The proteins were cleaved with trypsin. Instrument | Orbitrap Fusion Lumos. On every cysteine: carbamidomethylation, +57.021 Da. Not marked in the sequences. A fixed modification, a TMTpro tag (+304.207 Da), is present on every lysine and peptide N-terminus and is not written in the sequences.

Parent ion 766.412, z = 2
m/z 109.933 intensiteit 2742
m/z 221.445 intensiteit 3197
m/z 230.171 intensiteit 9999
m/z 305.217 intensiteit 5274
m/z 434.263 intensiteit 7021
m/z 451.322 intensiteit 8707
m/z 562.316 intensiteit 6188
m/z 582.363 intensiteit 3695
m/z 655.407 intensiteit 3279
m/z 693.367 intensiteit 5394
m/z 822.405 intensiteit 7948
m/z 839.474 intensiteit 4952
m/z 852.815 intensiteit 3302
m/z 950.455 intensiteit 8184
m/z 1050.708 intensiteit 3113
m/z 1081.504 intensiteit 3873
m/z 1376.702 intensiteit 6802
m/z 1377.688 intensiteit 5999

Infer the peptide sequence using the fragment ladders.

In neutral form, the 2+ precursor at m/z 766.412 has a mass of 1530.809 Da.

y series (read from the C-terminus; start 19.018, water plus a proton):
y1 451.322: +432.304 = K(+304.21)
y2 582.363: +131.041 = M
y4 839.474: +257.111 = maybe A + W, or E + Q; order not shown
From the last y ion to the whole peptide (MH+): 692.34 = an unresolved gap

With a proton (1.007) as the starting point, the b ladder from the N-terminus reads:
b1 434.263: +433.256 = E with the terminal +304.21
b2 562.316: +128.053 = Q
b3 693.367: +131.051 = M
b4 822.405: +129.038 = E
b5 950.455: +128.050 = Q
b6 1081.504: +131.049 = M
Gap between the last b ion and the whole peptide (MH+, less water): 432.30 = K(+304.21)

The peptide assignment is EQMEQMK, for which the calculated mass is 1530.803 Da.

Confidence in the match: confident, 99%
Interpreted peaks: y(1) (451.32); b(5) (950.46); b(4) (822.41); b(1) (434.26); b(2) (562.32); b(3) (693.37); intact tag (305.22); y(4) (839.47); b(6) (1081.50); y(2) (582.36)